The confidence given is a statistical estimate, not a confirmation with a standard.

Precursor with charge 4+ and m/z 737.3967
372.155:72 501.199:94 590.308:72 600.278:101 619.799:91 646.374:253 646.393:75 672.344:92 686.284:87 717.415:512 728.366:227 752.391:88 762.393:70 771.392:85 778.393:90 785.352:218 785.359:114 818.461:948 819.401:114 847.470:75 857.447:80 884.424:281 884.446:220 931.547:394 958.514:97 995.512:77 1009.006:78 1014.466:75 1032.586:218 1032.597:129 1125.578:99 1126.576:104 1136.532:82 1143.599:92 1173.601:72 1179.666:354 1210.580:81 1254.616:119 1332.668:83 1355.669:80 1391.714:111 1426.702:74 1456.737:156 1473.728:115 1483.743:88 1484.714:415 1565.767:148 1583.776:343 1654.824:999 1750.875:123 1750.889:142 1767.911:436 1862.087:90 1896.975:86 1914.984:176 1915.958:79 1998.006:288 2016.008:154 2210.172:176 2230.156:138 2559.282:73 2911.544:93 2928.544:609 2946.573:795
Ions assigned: y5 = 646.374, y6 +A = 717.415, y7 +T = 818.461, y8 +L = 931.547, y9 +T = 1032.597, y10 +F = 1179.666, b6 = 686.284, b7 +V = 785.359, b8 +V = 884.424, b10 +KN = 1126.576, b11 +Q = 1254.616, b12 +T = 1355.669, b13 +E = 1484.714, b14 +V = 1583.776, b15 +A = 1654.824, b16 +L = 1767.911, b16²⁺ = 884.446, b17 +F = 1914.984, b18 +T = 2016.008, b20 +LT = 2230.156, b23 +AEE = 2559.282, b9-NH3 = 995.512, b14-H2O = 1565.767, b15-NH3²⁺ = 819.401, b16-NH3 = 1750.875, b17-H2O = 1896.975, b18-H2O = 1998.006, b25-H2O²⁺ = 1391.714, precursor = 2946.573
What it could be:
* SGQHFEVVKNQTEVALFTLTAEEIKK [0.99]
Mods: none | Chemical formula: C132H212N34O42 | Monoisotopic mass: 2945.5498 Da | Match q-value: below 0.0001 | Observed mass: 2945.558 Da

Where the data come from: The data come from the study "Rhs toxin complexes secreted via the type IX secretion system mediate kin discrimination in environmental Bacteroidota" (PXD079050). Biological source: Chryseobacterium nematophagum. The sample: material: culture supernatant (secreted proteins); genotype: wild type; time: overnight culture; extract: TCA precipitation. The peptides result from digestion with trypsin. Note that the instrument was timsTOF HT.